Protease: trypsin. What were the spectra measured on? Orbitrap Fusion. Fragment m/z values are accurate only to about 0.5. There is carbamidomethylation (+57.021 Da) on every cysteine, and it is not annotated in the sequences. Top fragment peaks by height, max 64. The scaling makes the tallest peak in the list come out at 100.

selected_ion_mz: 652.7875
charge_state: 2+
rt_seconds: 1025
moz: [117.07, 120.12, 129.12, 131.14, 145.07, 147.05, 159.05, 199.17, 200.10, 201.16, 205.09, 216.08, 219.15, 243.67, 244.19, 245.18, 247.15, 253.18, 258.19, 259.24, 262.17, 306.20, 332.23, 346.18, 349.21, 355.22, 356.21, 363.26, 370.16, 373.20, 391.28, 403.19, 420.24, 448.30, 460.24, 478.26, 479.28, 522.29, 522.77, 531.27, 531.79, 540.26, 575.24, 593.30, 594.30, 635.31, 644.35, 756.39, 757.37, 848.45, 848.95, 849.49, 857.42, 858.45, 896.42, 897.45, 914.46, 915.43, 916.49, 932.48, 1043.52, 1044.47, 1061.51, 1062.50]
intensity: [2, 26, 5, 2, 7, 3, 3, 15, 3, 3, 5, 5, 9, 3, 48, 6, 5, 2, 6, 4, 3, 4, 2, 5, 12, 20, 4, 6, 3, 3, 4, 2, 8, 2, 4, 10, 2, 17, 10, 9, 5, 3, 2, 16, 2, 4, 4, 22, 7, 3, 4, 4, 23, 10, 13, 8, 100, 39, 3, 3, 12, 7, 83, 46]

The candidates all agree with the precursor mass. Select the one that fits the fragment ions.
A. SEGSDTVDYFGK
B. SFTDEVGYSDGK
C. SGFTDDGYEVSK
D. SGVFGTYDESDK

D, sequence SGVFGTYDESDK.

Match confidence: 0.99
Interpreted peaks:
- 117.07: a2
- 120.12: F immonium
- 129.12: y1-H2O
- 145.07: b2
- 147.05: y1
- 244.19: b3
- 262.17: y2
- 332.23: y3-NH3
- 349.21: y3
- 363.26: a4
- 373.20: b4-H2O
- 391.28: b4
- 448.30: b5
- 460.24: y4-H2O
- 478.26: y4
- 479.28: y4 M+1
- 522.29: y9-H2O(2+)
- 531.27: b6-H2O or y9(2+)
- 575.24: y5-H2O
- 593.30: y5
- 594.30: y5 M+1
- 756.39: y6
- 757.37: y6 M+1
- 857.42: y7
- 858.45: y7 M+1
- 896.42: y8-H2O
- 914.46: y8
- 915.43: y8 M+1
- 1043.52: b10
- 1061.51: y9
- 1062.50: y9 M+1